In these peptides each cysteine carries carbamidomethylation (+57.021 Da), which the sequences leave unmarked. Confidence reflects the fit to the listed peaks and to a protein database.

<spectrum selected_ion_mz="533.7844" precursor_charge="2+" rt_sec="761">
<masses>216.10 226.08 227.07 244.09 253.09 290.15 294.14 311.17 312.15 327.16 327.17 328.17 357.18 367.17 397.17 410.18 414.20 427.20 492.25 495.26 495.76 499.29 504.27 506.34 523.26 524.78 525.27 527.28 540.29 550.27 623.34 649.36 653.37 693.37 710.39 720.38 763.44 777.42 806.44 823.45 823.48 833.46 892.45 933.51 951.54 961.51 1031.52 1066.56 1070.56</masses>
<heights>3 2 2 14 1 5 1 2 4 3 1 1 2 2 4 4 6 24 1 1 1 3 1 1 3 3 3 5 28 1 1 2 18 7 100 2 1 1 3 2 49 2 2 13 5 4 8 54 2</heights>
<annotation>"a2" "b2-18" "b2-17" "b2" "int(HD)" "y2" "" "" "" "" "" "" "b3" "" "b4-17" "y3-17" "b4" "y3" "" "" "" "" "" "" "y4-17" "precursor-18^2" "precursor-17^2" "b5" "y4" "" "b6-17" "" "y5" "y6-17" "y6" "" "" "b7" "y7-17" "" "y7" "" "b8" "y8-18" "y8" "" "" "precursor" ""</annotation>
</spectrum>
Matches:
1. DQLGLIHDR, 0.99
PTMs: none
Chemical formula: C45H75N15O15
Monoisotopic mass: 1065.5567 Da
Bond coverage: 8 of 8
Taxon: Akkermansia muciniphila
Observed mass: 1065.554 Da

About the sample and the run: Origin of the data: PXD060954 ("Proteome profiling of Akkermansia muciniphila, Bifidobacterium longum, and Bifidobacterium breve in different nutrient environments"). Sample origin: Akkermansia muciniphila ATCC BAA-835. Experimental condition: strain: ATCC BAA-835; treatment: monoculture; medium: BHI base medium; material: cell pellet; time: 24 h. Digestion protease: trypsin. Measured on timsTOF Pro.